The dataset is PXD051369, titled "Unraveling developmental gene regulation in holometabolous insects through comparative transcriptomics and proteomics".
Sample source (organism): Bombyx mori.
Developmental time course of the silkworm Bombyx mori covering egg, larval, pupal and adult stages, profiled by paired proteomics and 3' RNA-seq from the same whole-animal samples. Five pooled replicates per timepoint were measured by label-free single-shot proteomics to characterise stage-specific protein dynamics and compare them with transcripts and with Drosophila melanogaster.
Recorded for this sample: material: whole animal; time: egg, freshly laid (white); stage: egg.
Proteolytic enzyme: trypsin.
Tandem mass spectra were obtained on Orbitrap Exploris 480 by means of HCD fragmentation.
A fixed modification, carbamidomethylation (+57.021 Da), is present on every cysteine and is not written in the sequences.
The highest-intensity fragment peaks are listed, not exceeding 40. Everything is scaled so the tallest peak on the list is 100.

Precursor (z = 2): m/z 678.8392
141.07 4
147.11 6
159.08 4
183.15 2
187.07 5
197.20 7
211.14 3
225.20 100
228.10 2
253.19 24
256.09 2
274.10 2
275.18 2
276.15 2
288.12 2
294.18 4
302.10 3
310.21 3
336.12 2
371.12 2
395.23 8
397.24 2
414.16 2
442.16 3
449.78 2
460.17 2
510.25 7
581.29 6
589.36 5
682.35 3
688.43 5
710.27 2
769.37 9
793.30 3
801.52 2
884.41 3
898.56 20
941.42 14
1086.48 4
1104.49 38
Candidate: (+26)-IIYGDSTADTFK (75%) or other (25%)
Precursor neutral mass: 1355.664 Da
What each peak is:
141.07 4 none
147.11 6 y(1)
159.08 4 internal AD-CO
183.15 2 none
187.07 5 internal AD
197.20 7 none
211.14 3 none
225.20 100 a(2)
228.10 2 none
253.19 24 b(2)
256.09 2 none
274.10 2 none
275.18 2 none
276.15 2 none
288.12 2 internal TAD
294.18 4 y(2)
302.10 3 none
310.21 3 none
336.12 2 internal YGD
371.12 2 none
395.23 8 y(3)
397.24 2 none
414.16 2 none
442.16 3 none
449.78 2 none
460.17 2 none
510.25 7 y(4)
581.29 6 y(5)
589.36 5 none
682.35 3 y(6)
688.43 5 none
710.27 2 none
769.37 9 y(7)
793.30 3 none
801.52 2 none
884.41 3 y(8)
898.56 20 none
941.42 14 y(9)
1086.48 4 y(10)-H2O
1104.49 38 y(10)